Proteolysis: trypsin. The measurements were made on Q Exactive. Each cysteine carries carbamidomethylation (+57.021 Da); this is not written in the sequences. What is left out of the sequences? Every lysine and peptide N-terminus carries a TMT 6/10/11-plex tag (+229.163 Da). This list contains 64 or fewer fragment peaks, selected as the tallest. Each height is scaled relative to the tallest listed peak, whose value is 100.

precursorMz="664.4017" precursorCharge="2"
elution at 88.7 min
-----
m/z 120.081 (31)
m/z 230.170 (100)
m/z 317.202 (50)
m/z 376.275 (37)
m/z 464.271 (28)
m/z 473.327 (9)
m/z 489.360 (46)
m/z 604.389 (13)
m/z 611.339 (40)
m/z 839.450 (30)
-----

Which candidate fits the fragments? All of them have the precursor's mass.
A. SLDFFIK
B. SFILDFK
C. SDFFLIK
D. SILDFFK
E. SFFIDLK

SFFIDLK, labeled E.

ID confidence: near certain, 99%
Interpreted peaks: immonium F at 120.081 | intact tag at 230.170 | b1 at 317.202 | y1 at 376.275 | b2 at 464.271 | y2 at 489.360 | y3 at 604.389 | b3 at 611.339 | b5 at 839.450